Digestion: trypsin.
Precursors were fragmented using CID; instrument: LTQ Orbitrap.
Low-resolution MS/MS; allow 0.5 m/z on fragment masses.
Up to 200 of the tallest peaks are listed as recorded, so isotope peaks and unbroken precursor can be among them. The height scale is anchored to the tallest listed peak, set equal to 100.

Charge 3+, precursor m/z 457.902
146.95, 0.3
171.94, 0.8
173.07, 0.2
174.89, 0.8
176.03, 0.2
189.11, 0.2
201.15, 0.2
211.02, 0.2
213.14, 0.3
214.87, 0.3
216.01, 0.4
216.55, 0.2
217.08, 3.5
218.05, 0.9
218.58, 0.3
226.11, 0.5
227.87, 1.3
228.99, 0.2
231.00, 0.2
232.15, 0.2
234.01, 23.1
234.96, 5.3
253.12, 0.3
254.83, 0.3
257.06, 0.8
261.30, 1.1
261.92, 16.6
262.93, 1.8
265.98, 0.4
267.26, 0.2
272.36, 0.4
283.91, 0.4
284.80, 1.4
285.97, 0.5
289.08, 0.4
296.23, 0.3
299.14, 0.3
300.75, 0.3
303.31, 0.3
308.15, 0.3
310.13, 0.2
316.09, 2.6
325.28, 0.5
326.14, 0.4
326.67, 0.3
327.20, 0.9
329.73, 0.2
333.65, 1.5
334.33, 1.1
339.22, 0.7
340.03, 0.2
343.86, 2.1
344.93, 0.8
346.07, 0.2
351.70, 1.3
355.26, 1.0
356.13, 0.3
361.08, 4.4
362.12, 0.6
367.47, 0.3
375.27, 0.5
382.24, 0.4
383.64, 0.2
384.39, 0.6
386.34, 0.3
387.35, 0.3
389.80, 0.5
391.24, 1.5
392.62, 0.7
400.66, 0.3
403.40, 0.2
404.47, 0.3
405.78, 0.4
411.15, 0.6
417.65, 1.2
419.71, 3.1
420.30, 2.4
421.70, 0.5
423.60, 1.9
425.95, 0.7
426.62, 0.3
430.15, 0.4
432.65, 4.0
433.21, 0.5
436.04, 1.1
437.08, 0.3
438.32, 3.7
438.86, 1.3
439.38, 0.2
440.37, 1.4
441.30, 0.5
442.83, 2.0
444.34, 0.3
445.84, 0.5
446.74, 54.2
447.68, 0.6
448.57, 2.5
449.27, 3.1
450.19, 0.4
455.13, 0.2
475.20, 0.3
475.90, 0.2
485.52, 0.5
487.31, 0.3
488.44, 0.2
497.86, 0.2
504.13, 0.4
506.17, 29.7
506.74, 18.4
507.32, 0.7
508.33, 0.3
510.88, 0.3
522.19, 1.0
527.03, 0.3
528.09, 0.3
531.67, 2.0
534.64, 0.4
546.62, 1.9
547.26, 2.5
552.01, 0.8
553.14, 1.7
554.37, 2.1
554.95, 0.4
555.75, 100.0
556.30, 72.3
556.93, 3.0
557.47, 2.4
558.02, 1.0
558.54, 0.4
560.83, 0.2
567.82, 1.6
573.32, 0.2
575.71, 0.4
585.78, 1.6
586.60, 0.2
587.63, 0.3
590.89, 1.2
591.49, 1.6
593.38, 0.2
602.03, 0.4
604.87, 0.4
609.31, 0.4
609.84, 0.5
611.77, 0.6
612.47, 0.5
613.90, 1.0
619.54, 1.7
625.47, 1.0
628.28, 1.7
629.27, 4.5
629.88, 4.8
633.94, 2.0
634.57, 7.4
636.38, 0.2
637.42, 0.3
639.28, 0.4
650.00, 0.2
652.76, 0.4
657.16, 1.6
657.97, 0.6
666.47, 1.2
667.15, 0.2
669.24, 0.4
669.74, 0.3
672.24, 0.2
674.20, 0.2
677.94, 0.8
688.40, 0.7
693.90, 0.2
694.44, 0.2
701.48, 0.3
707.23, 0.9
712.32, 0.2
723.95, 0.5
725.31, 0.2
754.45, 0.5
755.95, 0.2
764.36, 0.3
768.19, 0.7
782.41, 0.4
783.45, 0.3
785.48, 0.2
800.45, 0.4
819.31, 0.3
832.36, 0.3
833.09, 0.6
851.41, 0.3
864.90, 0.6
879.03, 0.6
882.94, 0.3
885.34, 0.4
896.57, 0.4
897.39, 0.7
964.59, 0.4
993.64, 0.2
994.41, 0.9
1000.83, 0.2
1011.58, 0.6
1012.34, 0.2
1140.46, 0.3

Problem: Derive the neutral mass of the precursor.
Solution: 1370.684 Da, which is the difference m/z − 1.00728 multiplied by 3.

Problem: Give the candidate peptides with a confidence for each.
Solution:
* NFVDDDLVVAHK (0.99)

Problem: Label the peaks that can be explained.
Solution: 234.01 (a2+) | 261.92 (b2+) | 361.08 (b3+) | 362.12 (b3+ 13C) | 506.17 (y9++) | 555.75 (y10++) | 629.27 (y11++)